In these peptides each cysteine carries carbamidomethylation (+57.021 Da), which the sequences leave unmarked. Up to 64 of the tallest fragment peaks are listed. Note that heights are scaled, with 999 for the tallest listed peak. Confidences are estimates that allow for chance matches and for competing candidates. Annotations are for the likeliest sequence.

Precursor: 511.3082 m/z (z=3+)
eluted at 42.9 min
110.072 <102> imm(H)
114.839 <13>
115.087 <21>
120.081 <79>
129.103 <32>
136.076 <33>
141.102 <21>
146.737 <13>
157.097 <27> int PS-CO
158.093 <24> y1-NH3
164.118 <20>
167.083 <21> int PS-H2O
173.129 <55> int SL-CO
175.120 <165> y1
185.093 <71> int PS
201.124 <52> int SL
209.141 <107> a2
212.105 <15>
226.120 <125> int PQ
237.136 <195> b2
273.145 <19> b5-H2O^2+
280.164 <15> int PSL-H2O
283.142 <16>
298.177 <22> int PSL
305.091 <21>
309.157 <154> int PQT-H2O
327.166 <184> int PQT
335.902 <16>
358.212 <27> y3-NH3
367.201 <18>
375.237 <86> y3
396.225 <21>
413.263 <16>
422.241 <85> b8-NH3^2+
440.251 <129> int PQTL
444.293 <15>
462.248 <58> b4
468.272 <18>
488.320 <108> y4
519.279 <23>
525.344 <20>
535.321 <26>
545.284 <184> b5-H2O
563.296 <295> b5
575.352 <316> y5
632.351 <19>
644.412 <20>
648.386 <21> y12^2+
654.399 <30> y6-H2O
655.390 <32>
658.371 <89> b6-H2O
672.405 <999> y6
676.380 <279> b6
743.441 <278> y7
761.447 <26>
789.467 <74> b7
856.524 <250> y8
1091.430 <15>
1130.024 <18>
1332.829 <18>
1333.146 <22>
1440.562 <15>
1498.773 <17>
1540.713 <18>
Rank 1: HVPQTLLAPSLSLR
P(correct): 0.90
Mods: none; Precursor mass error: +9.5 ppm; Bonds covered: 10 of 13; Measured neutral mass: 1530.903 Da; Order not fixed by the main ion series: H1-V2, P3-Q4, S12-L13

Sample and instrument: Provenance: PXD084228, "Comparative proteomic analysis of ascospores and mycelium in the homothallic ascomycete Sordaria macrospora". The sample was sourced from Sordaria macrospora. For digestion, trypsin was used. Spectra were recorded on Q Exactive HF using HCD fragmentation.